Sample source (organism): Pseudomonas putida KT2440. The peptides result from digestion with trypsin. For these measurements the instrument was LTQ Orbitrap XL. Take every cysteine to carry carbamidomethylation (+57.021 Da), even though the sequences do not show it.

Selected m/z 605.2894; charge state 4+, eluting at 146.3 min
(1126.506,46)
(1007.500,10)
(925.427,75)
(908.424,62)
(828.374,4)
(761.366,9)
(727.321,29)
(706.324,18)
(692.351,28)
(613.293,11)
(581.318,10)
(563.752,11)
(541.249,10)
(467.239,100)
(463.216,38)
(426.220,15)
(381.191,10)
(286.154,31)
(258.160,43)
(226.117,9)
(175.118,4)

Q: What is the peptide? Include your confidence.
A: RYFPQSEVWVSNPTWDNHR
Chance of being right: 99%
Other possibilities: none close

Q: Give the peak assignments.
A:
y1	175.118
internal-PQ	226.117
internal-VW-CO	258.160
internal-VW	286.154
b6-H2O++	381.191
y3	426.220
y7++	463.216
b3	467.239
y4	541.249
y9++	563.752
y10++	613.293
b5	692.351
y11++	706.324
y5	727.321
b6-H2O	761.366
y6	828.374
b7	908.424
y7	925.427
b8	1007.500
y9	1126.506

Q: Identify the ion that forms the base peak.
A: Identity of m/z 467.239: b3 - the first 3 residues (RYF), charge 1+.